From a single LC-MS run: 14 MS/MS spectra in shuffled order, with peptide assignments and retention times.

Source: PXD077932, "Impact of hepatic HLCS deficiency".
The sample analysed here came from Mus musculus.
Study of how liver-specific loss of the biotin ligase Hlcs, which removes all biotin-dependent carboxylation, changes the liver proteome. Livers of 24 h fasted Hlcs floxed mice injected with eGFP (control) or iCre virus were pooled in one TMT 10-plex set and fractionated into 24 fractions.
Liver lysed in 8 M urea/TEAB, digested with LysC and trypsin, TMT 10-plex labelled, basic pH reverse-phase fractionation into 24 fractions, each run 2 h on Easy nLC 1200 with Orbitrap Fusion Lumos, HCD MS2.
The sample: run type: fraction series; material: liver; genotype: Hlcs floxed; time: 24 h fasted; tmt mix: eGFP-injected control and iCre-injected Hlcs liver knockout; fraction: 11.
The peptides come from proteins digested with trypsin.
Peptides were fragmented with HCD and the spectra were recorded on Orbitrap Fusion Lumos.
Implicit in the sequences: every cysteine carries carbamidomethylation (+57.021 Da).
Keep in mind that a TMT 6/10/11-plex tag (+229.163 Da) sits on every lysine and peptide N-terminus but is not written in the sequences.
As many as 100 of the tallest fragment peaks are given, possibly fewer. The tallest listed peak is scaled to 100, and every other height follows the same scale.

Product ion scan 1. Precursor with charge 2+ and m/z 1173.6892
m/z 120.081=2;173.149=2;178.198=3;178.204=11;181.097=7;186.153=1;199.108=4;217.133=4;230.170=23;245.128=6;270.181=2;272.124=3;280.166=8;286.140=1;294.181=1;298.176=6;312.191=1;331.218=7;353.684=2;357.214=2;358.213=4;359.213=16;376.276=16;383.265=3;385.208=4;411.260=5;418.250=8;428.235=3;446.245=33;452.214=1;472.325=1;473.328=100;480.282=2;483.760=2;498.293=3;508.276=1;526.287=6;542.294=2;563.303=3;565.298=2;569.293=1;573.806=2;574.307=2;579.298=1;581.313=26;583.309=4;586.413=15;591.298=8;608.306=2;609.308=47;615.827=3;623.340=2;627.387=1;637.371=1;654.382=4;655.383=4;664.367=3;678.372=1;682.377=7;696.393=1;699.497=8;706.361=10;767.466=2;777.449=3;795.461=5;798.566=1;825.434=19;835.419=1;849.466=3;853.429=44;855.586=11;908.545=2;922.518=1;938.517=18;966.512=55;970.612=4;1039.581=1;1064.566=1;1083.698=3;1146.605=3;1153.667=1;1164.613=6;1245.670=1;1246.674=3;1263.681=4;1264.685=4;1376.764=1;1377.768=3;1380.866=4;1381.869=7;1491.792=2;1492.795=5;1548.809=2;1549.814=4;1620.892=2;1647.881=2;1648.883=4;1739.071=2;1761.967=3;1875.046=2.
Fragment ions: 120.08 imm F; 181.10 int. PT-H2O; 199.11 int. PT; 217.13 int. PF-CO; 230.17 cleaved tag; 245.13 int. PF; 270.18 int. GVL; 272.12 int. DGV; 280.17 int. PTV-H2O; 286.14 int. IDG; 294.18 int. LPT-H2O; 298.18 int. PTV; 312.19 int. LPT; 331.22 a1; 358.21 int. PFL; 359.21 b1; 376.28 y1; 383.27 int. GVLL; 385.21 int. VIDG; 411.26 int. LPTV; 418.25 a2; 428.24 b2-H2O; 446.25 b2; 473.33 y2; 526.29 int. PTVID; 581.31 a3; 583.31 int. PTVIDG; 586.41 y3; 591.30 b3-H2O; 609.31 b3; 655.38 int. PFLPTV; 699.50 y4; 706.36 b4; 798.57 y5; 825.43 a5; 835.42 b5-H2O; 853.43 b5; 855.59 y6; 938.52 a6; 966.51 b6; 970.61 y7; 1083.70 y8; 1146.61 b8-H2O; 1164.61 b8; 1245.67 b9-H2O; 1263.68 b9; 1264.69 b9 M+1; 1376.76 b10; 1380.87 y11; 1381.87 y11 M+1; 1491.79 b11; 1548.81 b12; 1647.88 b13
Match: ESYPFLPTVIDGVLLPK
ID confidence: secure
Could also be: n/a
Retention time: 78.8 min

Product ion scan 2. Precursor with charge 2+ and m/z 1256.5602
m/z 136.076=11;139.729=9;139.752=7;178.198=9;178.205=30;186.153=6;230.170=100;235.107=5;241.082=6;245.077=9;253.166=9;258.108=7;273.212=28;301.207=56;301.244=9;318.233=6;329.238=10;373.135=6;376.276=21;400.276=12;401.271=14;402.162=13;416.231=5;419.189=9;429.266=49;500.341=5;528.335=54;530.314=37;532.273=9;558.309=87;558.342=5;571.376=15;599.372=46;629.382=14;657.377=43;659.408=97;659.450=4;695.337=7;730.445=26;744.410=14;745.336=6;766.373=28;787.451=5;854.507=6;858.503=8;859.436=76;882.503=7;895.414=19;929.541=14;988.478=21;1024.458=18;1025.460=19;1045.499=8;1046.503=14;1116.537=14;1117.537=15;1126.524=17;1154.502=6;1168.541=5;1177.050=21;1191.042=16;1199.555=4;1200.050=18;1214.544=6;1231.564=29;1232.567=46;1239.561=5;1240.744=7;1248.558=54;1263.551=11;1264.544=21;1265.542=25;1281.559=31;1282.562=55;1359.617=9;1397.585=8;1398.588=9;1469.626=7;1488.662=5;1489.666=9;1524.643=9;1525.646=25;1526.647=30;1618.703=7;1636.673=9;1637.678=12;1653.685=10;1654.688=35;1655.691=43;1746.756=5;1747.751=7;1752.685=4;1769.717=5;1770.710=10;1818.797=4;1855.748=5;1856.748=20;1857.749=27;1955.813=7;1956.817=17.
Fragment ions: 136.08 imm Y; 230.17 cleaved tag; 245.08 y2-H2O; 258.11 int. EGA; 273.21 a1; 301.21 b1; 373.14 int. DQE; 401.27 a2; 402.16 y3-NH3; 419.19 y3; 429.27 b2; 530.31 a3; 532.27 y4; 558.31 b3; 629.38 a4; 657.38 b4; 695.34 y5; 744.41 b5; 766.37 y6; 859.44 b6; 895.41 y7; 988.48 b7; 1024.46 y8; 1025.46 y8 M+1; 1045.50 b8; 1116.54 b9; 1117.54 b9 M+1; 1214.54 b10-NH3; 1231.56 b10; 1263.55 y10-H2O; 1264.54 y10-NH3; 1265.54 y10-NH3 M+1; 1281.56 y10; 1359.62 b11; 1488.66 b12; 1489.67 b12 M+1; 1524.64 y13; 1636.67 y14-NH3; 1637.68 y14-NH3 M+1; 1653.69 y14; 1746.76 b14; 1747.75 b14 M+1; 1855.75 y16
Match: AQEVSDEGADQEEEAYLRED
ID confidence: secure
Could also be: n/a
Retention time: 51.7 min

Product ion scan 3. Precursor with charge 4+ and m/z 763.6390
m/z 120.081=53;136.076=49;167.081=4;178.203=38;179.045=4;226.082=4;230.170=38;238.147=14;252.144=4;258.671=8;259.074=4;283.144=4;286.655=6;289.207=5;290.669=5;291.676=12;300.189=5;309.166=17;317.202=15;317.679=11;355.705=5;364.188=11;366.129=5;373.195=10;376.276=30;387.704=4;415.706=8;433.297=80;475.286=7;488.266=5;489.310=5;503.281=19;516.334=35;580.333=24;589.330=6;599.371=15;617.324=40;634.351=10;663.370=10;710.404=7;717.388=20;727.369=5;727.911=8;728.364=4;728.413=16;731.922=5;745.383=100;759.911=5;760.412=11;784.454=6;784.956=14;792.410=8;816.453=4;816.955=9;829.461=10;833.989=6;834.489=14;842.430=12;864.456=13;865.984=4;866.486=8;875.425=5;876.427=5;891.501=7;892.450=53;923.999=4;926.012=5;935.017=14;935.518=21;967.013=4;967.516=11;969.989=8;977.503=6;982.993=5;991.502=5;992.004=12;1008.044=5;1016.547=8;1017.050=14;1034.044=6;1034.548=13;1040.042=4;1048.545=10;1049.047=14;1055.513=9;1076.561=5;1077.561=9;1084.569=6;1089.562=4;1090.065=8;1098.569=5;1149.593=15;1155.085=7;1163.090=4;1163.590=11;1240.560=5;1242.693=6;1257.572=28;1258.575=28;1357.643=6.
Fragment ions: 120.08 imm F; 136.08 imm Y; 230.17 cleaved tag; 258.67 y3-CH4SO++; 289.21 a1; 290.67 y3++; 317.20 b1; 364.19 y4++; 366.13 int. YSD; 376.28 y1; 433.30 y2; 475.29 a2; 503.28 b2; 516.33 y3-CH4SO; 580.33 y3; 589.33 a3; 617.32 b3; 663.37 y4-CH4SO; 717.39 a4; 727.37 y4; 728.36 b4-NH3; 745.38 b4; 792.41 y5-CH4SO; 864.46 a5; 875.43 b5-NH3; 876.43 b5-NH3 M+1; 892.45 b5; 982.99 b15-NH3++; 991.50 b15++; 1055.51 b6; 1089.56 b17-H2O++; 1090.07 b17-NH3++; 1098.57 b17++; 1163.09 b18++; 1163.59 b18++ M+1; 1257.57 b8; 1258.58 b8 M+1
Match: SWNQFYSDVLGRPTTLTEM[Oxidation]M[Oxidation]GK
ID confidence: secure
Could also be: n/a
Retention time: 66.0 min

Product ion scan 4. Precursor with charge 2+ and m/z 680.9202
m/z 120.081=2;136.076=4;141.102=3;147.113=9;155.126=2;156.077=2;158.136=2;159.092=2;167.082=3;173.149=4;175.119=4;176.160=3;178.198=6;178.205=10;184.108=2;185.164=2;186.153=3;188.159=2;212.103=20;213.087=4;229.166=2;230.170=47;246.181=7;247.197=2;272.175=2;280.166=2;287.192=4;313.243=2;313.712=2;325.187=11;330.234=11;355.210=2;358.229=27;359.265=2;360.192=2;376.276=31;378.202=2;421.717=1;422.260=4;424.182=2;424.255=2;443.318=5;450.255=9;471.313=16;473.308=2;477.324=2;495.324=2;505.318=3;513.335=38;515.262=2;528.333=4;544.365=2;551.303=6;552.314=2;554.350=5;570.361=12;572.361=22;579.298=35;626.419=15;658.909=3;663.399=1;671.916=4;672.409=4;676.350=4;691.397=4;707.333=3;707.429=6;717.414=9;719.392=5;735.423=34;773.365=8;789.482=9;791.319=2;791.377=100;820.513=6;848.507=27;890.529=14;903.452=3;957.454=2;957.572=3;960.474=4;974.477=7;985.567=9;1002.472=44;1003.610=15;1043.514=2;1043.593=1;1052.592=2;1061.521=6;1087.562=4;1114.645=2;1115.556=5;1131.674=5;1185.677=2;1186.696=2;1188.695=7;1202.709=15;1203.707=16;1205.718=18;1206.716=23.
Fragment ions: 136.08 imm Y; 230.17 cleaved tag; 330.23 a1; 358.23 b1; 360.19 int. LTY-H2O; 376.28 y1; 378.20 int. LTY; 443.32 a2; 471.31 b2; 495.32 y2-H2O; 513.34 y2; 515.26 int. TYIH; 544.37 a3; 554.35 b3-H2O; 572.36 b3; 626.42 y3; 671.92 parent-H2O++; 672.41 parent-NH3++; 707.43 a4; 717.41 b4-H2O; 735.42 b4; 789.48 y4; 820.51 a5; 848.51 b5; 890.53 y5; 957.57 a6; 985.57 b6; 1003.61 y6
Match: QLTYIHK
ID confidence: secure
Could also be: n/a
Retention time: 43.0 min

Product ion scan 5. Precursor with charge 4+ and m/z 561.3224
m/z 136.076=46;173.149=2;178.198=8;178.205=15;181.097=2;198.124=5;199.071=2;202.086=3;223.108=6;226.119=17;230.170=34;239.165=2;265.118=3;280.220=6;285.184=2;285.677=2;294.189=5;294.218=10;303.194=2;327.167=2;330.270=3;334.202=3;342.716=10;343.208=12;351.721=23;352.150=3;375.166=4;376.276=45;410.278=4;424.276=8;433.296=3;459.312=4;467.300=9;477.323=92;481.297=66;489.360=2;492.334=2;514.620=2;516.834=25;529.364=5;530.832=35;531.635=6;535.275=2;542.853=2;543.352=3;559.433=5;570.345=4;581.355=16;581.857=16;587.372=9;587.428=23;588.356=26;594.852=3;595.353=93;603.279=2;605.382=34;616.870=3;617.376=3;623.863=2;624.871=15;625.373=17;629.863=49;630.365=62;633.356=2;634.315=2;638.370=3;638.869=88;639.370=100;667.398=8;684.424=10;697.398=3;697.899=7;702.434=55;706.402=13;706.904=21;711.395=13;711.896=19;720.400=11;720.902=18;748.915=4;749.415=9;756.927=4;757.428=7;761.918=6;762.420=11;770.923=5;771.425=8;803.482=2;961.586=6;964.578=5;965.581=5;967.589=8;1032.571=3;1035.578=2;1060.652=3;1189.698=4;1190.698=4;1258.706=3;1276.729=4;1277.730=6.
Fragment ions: 136.08 imm Y; 198.12 int. PQ-CO; 226.12 int. PQ; 230.17 cleaved tag; 239.17 y2++; 265.12 int. YT; 294.19 y3-H2O++; 294.22 b1++; 303.19 y3++; 327.17 int. TPQ; 342.72 y4-H2O++; 343.21 y4-NH3++; 351.72 y4++; 352.15 int. SYT; 375.17 int. PYN; 376.28 y1; 424.28 b3++; 459.31 y2-H2O; 477.32 y2; 481.30 b4++; 530.83 b5++; 559.43 a1; 587.37 y3-H2O; 587.43 b1; 588.36 y3-NH3; 595.35 b6++; 603.28 int. PYNVE; 605.38 y3; 629.86 b7-H2O++; 630.37 b7-H2O++ M+1; 638.87 b7++; 639.37 b7++ M+1; 684.42 y4-H2O; 702.43 y4; 711.40 b8-H2O++; 711.90 b8-H2O++ M+1; 720.40 b8++; 720.90 b8++ M+1; 761.92 b9-H2O++; 770.92 b9++; 771.43 b9++ M+1; 803.48 y5; 961.59 b4; 1060.65 b5; 1189.70 b6; 1190.70 b6 M+1; 1276.73 b7; 1277.73 b7 M+1
Match: KPYNVESYTPQTK
ID confidence: secure
Could also be: n/a
Retention time: 47.6 min

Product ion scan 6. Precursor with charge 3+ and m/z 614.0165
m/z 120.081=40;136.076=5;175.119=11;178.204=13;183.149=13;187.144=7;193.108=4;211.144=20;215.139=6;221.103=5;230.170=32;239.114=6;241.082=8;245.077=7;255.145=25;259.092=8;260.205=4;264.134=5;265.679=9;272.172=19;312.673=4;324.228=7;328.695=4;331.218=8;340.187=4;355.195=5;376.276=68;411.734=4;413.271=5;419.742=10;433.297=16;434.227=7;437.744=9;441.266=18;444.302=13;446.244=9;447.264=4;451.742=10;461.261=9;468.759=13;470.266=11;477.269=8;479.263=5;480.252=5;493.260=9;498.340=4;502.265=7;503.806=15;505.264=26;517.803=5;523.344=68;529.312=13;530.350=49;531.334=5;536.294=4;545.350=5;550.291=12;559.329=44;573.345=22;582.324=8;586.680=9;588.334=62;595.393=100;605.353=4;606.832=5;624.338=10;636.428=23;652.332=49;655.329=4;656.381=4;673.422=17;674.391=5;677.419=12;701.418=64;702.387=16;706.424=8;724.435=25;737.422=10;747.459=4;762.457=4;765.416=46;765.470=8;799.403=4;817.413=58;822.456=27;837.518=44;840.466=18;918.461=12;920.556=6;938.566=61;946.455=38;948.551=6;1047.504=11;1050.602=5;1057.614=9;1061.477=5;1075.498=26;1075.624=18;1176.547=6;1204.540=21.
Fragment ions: 120.08 imm F; 175.12 y1; 230.17 cleaved tag; 255.15 y2-NH3; 272.17 y2; 324.23 int. PLI; 340.19 int. LEP; 434.23 b2; 441.27 b3-CH4SO; 451.74 b6++; 477.27 a3; 493.26 b7-H2O++; 498.34 y4; 502.27 b7++; 505.26 b3; 529.31 y9-H2O++; 588.33 b4-CH4SO; 595.39 y5; 624.34 a4; 652.33 b4; 701.42 b5-CH4SO; 706.42 y6-H2O; 724.44 y6; 737.42 a5; 765.42 b5; 837.52 y7; 920.56 y8-H2O; 938.57 y8; 1057.61 y9-H2O; 1075.62 y9
Match: GM[Oxidation]AFLHTLEPLIPR
ID confidence: secure
Could also be: n/a
Retention time: 65.6 min

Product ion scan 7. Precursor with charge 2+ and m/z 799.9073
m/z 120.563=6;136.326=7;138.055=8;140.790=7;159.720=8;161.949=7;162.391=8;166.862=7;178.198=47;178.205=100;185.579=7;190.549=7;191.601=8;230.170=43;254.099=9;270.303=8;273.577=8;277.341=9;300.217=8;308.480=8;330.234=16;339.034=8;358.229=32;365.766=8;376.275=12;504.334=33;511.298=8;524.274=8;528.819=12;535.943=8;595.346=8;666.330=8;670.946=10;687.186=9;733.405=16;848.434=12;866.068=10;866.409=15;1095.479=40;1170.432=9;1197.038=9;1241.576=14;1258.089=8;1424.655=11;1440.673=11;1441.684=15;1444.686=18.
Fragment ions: 230.17 cleaved tag; 330.23 a1; 358.23 b1; 376.28 y1; 504.33 y2; 733.41 y4; 848.43 y5; 866.41 b5; 1095.48 b7; 1241.58 y8
Match: QYTEDNDQK
ID confidence: probable
Could also be: n/a
Retention time: 26.6 min

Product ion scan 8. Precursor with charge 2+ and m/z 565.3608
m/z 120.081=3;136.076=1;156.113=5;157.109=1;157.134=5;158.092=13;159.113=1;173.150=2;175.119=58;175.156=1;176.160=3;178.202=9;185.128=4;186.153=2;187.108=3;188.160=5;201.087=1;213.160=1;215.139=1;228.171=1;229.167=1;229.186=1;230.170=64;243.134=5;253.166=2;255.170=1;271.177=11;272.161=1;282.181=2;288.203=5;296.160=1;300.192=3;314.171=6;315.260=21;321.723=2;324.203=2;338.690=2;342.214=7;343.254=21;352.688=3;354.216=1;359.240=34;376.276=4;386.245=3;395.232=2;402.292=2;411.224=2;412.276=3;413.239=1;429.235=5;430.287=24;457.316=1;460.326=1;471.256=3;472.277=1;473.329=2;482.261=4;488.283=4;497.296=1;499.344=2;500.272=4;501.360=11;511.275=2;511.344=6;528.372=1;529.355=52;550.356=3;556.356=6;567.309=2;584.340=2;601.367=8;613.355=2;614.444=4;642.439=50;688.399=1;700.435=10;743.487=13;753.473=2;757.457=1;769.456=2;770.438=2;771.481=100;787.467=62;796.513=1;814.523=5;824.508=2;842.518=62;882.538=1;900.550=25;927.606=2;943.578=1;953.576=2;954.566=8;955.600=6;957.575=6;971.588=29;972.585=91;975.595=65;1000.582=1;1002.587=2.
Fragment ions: 157.11 y1-H2O; 157.13 int. AL-CO; 158.09 y1-NH3; 159.11 int. SV-CO; 175.12 y1; 185.13 int. AL; 187.11 int. SV; 201.09 int. EA; 213.16 int. VL; 215.14 int. LE-CO; 230.17 cleaved tag; 243.13 int. LE; 271.18 y2-NH3; 282.18 int. SVL-H2O; 288.20 y2; 296.16 int. LEA-H2O; 300.19 int. SVL; 314.17 int. LEA; 315.26 a1; 342.21 y3-NH3; 343.25 b1; 359.24 y3; 402.29 a2; 412.28 b2-H2O; 413.24 int. VLEA; 429.24 int. SVLE; 430.29 b2; 471.26 y4-NH3; 488.28 y4; 501.36 a3; 511.34 b3-H2O; 529.36 b3; 556.36 parent-H2O++; 584.34 y5-NH3; 601.37 y5; 614.44 a4; 642.44 b4; 700.44 y6; 743.49 a5; 753.47 b5-H2O; 769.46 y7-H2O; 770.44 y7-NH3; 771.48 b5; 787.47 y7; 814.52 a6; 824.51 b6-H2O; 842.52 b6; 927.61 a7; 955.60 b7
Match: ISVLEALR
ID confidence: secure
Could also be: n/a
Retention time: 64.7 min

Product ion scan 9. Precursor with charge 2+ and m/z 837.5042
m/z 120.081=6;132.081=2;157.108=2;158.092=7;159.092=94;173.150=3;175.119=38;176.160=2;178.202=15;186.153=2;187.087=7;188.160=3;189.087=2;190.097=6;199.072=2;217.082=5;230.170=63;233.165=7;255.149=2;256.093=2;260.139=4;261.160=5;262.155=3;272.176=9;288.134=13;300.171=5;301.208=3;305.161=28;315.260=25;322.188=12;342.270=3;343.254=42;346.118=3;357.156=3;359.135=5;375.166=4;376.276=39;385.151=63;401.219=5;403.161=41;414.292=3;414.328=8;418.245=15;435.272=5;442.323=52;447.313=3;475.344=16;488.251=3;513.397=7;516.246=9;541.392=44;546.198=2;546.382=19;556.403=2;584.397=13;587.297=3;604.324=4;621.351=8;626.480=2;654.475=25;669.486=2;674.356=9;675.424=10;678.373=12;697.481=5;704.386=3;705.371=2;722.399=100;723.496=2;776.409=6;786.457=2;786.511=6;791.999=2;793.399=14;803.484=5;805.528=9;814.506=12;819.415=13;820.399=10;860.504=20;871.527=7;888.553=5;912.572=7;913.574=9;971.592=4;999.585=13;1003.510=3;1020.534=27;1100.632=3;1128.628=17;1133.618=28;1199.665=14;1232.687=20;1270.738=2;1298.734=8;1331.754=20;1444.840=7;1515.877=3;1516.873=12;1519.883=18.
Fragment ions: 230.17 cleaved tag; 315.26 a1; 343.25 b1; 346.12 int. CGQ; 376.28 y1; 414.33 a2; 442.32 b2; 475.34 y2; 513.40 a3; 541.39 b3; 546.38 y3; 626.48 a4; 654.48 b4; 675.42 y4; 786.46 y5-NH3; 786.51 a5; 803.48 y5; 814.51 b5; 860.50 y6; 871.53 b6; 971.59 a7; 999.59 b7; 1003.51 y7-NH3; 1020.53 y7; 1100.63 a8; 1128.63 b8; 1133.62 y8; 1199.67 b9; 1232.69 y9; 1270.74 a10; 1298.73 b10; 1331.75 y10
Match: IVVLCGQEAVK
ID confidence: secure
Could also be: n/a
Retention time: 57.9 min

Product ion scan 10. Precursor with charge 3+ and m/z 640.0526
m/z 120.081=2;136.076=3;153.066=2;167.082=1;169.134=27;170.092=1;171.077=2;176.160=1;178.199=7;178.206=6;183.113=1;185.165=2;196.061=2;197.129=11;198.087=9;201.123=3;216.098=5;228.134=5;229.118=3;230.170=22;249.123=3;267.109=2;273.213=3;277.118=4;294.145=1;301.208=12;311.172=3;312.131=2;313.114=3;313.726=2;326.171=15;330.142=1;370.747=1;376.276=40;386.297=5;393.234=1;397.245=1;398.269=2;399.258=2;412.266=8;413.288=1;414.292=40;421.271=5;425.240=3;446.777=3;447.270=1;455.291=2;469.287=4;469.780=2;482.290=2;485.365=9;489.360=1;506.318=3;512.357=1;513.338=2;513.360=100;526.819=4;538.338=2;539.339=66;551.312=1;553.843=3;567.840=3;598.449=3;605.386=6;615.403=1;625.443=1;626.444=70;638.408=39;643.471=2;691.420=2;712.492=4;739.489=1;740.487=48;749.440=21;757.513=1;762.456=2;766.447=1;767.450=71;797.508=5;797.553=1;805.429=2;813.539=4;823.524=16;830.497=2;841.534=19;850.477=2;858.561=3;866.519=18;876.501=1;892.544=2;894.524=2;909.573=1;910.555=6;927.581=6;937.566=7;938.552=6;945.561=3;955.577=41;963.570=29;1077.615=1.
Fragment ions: 136.08 imm Y; 169.13 int. PV-CO; 197.13 int. PV; 198.09 int. NT-H2O; 201.12 int. VE-CO; 216.10 int. NT; 228.13 int. IN; 229.12 int. VE; 230.17 cleaved tag; 273.21 a1; 301.21 b1; 311.17 int. NPV; 312.13 int. NTN-H2O; 326.17 int. PVE; 330.14 int. NTN; 376.28 y1; 386.30 a2; 414.29 b2; 425.24 int. PVEV; 482.29 y6++; 485.37 a3; 513.36 b3; 539.34 y2; 598.45 a4; 626.44 b4; 638.41 y3; 712.49 a5; 740.49 b5; 749.44 y4-H2O; 767.45 y4; 813.54 a6; 823.52 b6-H2O; 841.53 b6; 866.52 y5; 927.58 a7; 937.57 b7-H2O; 938.55 b7-NH3; 945.56 y6-H2O; 955.58 b7; 963.57 y6; 1077.62 y7
Match: ALVINTNPVEVYK
ID confidence: secure
Could also be: n/a
Retention time: 61.9 min

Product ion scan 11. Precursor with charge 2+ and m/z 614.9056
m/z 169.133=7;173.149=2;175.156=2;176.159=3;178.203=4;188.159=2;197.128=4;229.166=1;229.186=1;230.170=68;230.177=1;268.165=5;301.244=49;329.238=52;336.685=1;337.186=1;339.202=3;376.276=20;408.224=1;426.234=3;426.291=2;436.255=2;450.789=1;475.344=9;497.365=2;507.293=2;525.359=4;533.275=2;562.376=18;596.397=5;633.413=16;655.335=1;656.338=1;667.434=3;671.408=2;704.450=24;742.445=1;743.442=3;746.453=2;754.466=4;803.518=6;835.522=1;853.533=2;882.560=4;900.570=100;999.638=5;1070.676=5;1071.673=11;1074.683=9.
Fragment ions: 169.13 int. PV-CO; 197.13 int. PV; 230.17 cleaved tag; 268.17 int. PVA; 301.24 a1; 329.24 b1; 339.20 int. PVAA; 376.28 y1; 426.23 int. PVAAS; 426.29 b2; 450.79 y7++; 475.34 y2; 497.37 a3; 525.36 b3; 562.38 y3; 596.40 b4; 633.41 y4; 667.43 b5; 704.45 y5; 754.47 b6; 803.52 y6; 835.52 b7-H2O; 853.53 b7; 882.56 y7-H2O; 900.57 y7
Match: VPVAASVK
ID confidence: secure
Could also be: n/a
Retention time: 44.3 min

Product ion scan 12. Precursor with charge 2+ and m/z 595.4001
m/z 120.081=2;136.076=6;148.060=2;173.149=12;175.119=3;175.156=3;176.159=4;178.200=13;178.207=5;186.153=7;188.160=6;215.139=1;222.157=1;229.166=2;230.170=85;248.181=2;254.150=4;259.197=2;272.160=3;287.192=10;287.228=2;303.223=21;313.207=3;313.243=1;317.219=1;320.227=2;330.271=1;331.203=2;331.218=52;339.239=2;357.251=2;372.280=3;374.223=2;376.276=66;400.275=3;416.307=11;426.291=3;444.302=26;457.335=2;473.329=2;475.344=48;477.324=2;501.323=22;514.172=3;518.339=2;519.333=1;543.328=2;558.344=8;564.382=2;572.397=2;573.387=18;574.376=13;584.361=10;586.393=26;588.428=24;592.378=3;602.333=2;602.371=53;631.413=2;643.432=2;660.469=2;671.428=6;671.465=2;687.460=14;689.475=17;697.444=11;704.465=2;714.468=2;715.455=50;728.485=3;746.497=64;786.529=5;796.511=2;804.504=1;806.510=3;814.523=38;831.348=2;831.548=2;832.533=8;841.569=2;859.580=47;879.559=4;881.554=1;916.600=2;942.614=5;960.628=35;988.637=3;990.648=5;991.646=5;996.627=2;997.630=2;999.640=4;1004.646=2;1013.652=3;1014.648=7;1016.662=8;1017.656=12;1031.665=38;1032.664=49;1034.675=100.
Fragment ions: 215.14 int. TI; 230.17 cleaved tag; 254.15 int. LGT-H2O; 272.16 int. LGT; 303.22 a1; 331.22 b1; 376.28 y1; 416.31 a2; 426.29 b2-H2O; 444.30 b2; 457.34 y2-H2O; 473.33 a3; 475.34 y2; 501.32 b3; 574.38 a4; 584.36 b4-H2O; 586.39 parent-H2O++; 588.43 y3; 602.37 b4; 671.47 y4-H2O; 687.46 a5; 689.48 y4; 697.44 b5-H2O; 715.46 b5; 728.49 y5-H2O; 746.50 y5; 786.53 a6; 796.51 b6-H2O; 814.52 b6; 841.57 y6-H2O; 859.58 y6
Match: TLGTIVK
ID confidence: secure
Could also be: n/a
Retention time: 51.8 min

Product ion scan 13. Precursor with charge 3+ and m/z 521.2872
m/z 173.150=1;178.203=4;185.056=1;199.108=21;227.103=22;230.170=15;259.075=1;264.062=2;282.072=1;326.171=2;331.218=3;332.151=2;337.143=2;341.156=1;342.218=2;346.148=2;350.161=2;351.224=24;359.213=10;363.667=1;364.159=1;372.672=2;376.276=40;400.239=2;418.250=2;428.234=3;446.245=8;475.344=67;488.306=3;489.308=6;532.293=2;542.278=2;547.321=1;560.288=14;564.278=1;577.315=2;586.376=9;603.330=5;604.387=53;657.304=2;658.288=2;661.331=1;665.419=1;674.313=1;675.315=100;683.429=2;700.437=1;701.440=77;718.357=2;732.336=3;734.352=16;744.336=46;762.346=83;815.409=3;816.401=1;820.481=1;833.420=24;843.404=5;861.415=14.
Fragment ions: 199.11 int. PE-CO; 227.10 int. PE; 230.17 cleaved tag; 326.17 int. VPE; 331.22 a1; 342.22 y4-H2O++; 351.22 y4++; 359.21 b1; 376.28 y1; 418.25 a2; 428.23 b2-H2O; 446.25 b2; 475.34 y2; 532.29 a3; 542.28 b3-H2O; 560.29 b3; 586.38 y3-H2O; 604.39 y3; 657.30 b4-H2O; 658.29 b4-NH3; 675.32 b4; 683.43 y4-H2O; 701.44 y4; 734.35 a5; 744.34 b5-H2O; 762.35 b5; 833.42 a6; 843.40 b6-H2O; 861.42 b6
Match: ESNDSVPEVK
ID confidence: secure
Could also be: n/a
Retention time: 37.6 min

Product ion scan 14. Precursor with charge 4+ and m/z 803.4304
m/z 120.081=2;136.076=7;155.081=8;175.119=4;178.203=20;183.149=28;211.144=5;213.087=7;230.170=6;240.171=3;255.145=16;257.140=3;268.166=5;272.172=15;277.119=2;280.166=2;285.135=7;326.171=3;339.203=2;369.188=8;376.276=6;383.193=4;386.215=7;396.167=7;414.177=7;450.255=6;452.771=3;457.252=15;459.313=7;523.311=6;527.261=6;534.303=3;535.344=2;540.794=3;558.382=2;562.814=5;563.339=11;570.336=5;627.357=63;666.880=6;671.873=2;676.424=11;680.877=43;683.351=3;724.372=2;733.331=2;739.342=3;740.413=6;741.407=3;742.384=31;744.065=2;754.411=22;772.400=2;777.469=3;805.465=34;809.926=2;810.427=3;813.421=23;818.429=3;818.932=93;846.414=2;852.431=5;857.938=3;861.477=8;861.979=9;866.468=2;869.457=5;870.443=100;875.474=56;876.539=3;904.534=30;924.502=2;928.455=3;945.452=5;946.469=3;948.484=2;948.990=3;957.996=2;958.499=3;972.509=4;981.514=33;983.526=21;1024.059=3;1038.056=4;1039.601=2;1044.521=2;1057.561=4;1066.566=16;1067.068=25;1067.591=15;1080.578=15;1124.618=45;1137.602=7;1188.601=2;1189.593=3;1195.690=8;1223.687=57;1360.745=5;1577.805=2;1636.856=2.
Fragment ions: 120.08 imm F; 136.08 imm Y; 155.08 int. GP; 175.12 y1; 183.15 int. LP-CO; 211.14 int. LP; 213.09 int. PD; 230.17 cleaved tag; 255.15 y2-NH3; 257.14 int. HF-CO; 268.17 int. LGP; 272.17 y2; 277.12 int. FE; 285.14 int. HF; 326.17 int. LPD; 339.20 int. PIGA; 369.19 y3-NH3; 383.19 int. PDLG; 386.22 y3; 396.17 int. HFE-H2O; 414.18 int. HFE; 450.26 b2; 457.25 y4; 527.26 int. HFEL; 535.34 a3; 563.34 b3; 570.34 y5; 627.36 y6; 671.87 b10-H2O++; 676.42 b4; 680.88 b10++; 724.37 y7-NH3; 741.41 y7; 754.41 b11++; 777.47 a5; 805.47 b5; 809.93 b12-H2O++; 810.43 b12-H2O++ M+1; 818.93 b12++; 852.43 y9-NH3; 866.47 b13-H2O++; 869.46 y9; 875.47 b13++; 876.54 a6; 904.53 b6; 972.51 b15-H2O++; 981.51 b15++; 1038.06 b16++; 1039.60 a7; 1057.56 b17-H2O++; 1066.57 b17++; 1067.07 b17++ M+1; 1067.59 b7; 1124.62 b8; 1195.69 a9; 1223.69 b9; 1360.75 b10; 1636.86 b12
Match: GYILEVYGVHFELPDLGPIGANGLANPR
ID confidence: probable
Could also be: n/a
Retention time: 78.6 min